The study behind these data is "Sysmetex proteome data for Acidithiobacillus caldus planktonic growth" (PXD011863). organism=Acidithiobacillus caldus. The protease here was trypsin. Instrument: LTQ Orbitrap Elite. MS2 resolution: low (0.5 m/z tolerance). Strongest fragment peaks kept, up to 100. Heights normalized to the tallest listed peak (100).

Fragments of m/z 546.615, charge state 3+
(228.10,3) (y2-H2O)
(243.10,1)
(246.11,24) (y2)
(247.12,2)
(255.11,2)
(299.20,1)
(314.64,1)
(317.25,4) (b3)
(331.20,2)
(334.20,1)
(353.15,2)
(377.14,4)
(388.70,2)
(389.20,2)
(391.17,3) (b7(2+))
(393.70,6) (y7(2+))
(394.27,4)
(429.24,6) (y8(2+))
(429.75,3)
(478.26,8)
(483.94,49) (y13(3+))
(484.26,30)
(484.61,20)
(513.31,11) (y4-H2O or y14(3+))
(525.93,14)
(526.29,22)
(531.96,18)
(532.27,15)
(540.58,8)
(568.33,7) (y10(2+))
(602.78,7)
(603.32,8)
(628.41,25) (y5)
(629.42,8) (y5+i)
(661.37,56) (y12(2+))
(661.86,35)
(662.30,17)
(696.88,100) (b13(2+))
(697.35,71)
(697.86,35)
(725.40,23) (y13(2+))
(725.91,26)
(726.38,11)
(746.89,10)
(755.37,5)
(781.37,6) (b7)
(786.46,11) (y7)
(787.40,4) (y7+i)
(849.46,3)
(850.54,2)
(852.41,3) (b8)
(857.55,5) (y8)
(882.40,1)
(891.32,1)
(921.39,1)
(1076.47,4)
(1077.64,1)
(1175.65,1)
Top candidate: TSKGEFMASAPREVK
Confidence in the match: 99%
Modified residues: none
Formula: C70H116N20O23S
Calculated monoisotopic mass: 1636.8243 Da
Precursor neutral mass: 1636.823 Da
Order not fixed by the main ion series: T1-S2, G4-E5, F6-M7, S9-A10, P11-E13, V14-K15